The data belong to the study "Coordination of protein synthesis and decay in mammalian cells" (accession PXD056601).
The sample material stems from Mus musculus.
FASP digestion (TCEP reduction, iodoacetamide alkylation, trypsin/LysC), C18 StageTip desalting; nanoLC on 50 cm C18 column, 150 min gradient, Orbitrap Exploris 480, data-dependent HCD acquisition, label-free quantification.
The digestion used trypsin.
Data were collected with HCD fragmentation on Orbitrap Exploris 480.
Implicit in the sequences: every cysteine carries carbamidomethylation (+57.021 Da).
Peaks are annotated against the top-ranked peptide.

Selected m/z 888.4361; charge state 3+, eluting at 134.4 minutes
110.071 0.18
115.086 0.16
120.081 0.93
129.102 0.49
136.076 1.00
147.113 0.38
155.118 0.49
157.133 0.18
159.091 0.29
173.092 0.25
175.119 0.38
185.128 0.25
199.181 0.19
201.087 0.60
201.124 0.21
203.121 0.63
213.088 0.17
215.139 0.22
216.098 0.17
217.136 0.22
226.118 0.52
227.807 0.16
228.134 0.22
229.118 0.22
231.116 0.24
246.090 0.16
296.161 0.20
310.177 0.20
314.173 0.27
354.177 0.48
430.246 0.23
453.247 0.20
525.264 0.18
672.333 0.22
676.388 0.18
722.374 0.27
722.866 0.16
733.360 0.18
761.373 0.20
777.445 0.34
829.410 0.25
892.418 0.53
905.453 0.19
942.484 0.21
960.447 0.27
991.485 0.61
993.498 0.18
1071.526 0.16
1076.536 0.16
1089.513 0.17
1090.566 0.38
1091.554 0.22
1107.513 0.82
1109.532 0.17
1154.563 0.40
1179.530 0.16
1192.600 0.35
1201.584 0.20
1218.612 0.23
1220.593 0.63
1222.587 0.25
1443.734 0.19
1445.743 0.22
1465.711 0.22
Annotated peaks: [(147.113, "y(1) +K"), (310.177, "y(2) +Y"), (525.264, "y(4) +NT"), (672.333, "y(5) +F"), (892.418, "y(7) +GY"), (991.485, "y(8) +V"), (1090.566, "y(9) +V"), (1218.612, "y(10) +Q"), (1443.734, "y(12) +PQ"), (722.374, "y(12)(2+)"), (201.087, "b(2) +EA"), (314.173, "b(3) +L"), (1107.513, "b(10)"), (1220.593, "b(11) +I"), (129.102, "y(1)-H2O"), (1201.584, "y(10)-NH3"), (296.161, "b(3)-H2O"), (1089.513, "b(10)-H2O"), (173.092, "a(2)"), (1192.600, "a(11)"), (157.133, "AL-CO internal"), (185.128, "AL internal"), (216.098, "NT internal"), (226.118, "PQ internal"), (228.134, "QV internal"), (354.177, "PQQ internal"), (453.247, "PQQV internal"), (120.081, "F immonium"), (136.076, "Y immonium")]
Leading candidate: EALAQCVLAEIPQQVVGYFNTYK + a sodium ion in place of a proton (+21.982 Da) (site open) (prob. 90%)
Taxon: Mus musculus